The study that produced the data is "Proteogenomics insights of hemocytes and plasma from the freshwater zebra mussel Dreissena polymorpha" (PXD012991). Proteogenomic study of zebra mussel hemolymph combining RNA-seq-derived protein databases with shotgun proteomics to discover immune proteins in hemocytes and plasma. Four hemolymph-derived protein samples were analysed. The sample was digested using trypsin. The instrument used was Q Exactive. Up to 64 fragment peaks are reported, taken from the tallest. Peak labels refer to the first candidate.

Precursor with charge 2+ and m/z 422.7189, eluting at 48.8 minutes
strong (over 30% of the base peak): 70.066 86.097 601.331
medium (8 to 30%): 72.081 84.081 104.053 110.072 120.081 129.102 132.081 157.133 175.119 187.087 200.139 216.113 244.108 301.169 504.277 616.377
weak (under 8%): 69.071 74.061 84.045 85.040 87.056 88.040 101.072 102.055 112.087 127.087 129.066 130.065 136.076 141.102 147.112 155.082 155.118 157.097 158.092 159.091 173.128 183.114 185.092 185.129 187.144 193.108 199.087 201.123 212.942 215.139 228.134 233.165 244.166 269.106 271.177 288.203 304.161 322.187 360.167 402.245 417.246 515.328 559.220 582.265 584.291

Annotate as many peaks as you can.
m/z 70.066: immonium P
m/z 84.045: immonium E-H2O
m/z 86.097: immonium L/I
m/z 102.055: immonium E
m/z 112.087: immonium R-NH3
m/z 157.097: internal PS-CO
m/z 158.092: y1-NH3
m/z 159.091: immonium W
m/z 173.128: internal SL-CO
m/z 175.119: y1
m/z 183.114: internal SL-H2O
m/z 185.092: internal PS
m/z 201.123: internal SL
m/z 216.113: a2
m/z 244.108: b2
m/z 301.169: y5^2
m/z 304.161: y2
m/z 417.246: y3
m/z 504.277: y4
m/z 601.331: y5

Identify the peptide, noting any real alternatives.
#1 GWPSLER - 0.99

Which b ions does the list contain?
b2.

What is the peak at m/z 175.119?
The ion at m/z 175.119 is y1, corresponding to the last residue (R), charge 1+.